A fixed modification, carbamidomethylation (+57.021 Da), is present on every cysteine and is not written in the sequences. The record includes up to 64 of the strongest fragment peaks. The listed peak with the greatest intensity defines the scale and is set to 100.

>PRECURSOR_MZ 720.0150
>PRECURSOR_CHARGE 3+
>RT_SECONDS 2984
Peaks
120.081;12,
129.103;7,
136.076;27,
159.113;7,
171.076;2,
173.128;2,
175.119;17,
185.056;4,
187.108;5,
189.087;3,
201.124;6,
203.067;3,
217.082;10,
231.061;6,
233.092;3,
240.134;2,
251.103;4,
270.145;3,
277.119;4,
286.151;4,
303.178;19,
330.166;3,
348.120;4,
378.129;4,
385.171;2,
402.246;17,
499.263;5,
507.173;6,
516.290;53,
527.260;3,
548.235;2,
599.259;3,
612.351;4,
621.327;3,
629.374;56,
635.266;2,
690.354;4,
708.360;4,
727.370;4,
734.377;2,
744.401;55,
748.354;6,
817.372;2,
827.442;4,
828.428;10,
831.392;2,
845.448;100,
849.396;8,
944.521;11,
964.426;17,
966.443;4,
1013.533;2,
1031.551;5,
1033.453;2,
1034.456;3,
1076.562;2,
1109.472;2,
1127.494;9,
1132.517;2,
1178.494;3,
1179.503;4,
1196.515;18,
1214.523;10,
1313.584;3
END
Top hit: DDFEKLTN(deam)YSVTDLNVQR, probability 0.99
Formula: C93H144N24O35; Precursor error: +0.3 ppm; Backbone bonds with an ion: 16 of 17; Protein's organism: Homo sapiens; Residues the ladder does not order: none
Annotation: 175.119 -> y1, 303.178 -> y2, 402.246 -> y3, 516.290 -> y4, 629.374 -> y5, 744.401 -> y6, 845.448 -> y7, 944.521 -> y8, 1031.551 -> y9, 231.061 -> b2, 378.129 -> b3, 507.173 -> b4, 635.266 -> b5, 748.354 -> b6, 849.396 -> b7, 964.426 -> b8, 1127.494 -> b9, 1214.523 -> b10, 1313.584 -> b11, 286.151 -> y2-NH3, 499.263 -> y4-NH3, 612.351 -> y5-NH3, 727.370 -> y6-NH3, 827.442 -> y7-H2O, 828.428 -> y7-NH3, 1013.533 -> y9-H2O, 831.392 -> b7-H2O, 1109.472 -> b9-H2O, 1196.515 -> b10-H2O, 203.067 -> a2, 159.113 -> int(SV-CO), 173.128 -> int(VT-CO), 187.108 -> int(SV), 189.087 -> int(TN(deam)-CO), 201.124 -> int(VT), 217.082 -> int(TN(deam)), 233.092 -> int(YS-H2O), 251.103 -> int(YS), 277.119 -> int(FE), 330.166 -> int(LTN(deam)), 120.081 -> Imm-F, 136.076 -> Imm-Y

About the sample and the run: Taxon: Homo sapiens. The proteins had been digested by trypsin. For these spectra the fragmentation method was HCD.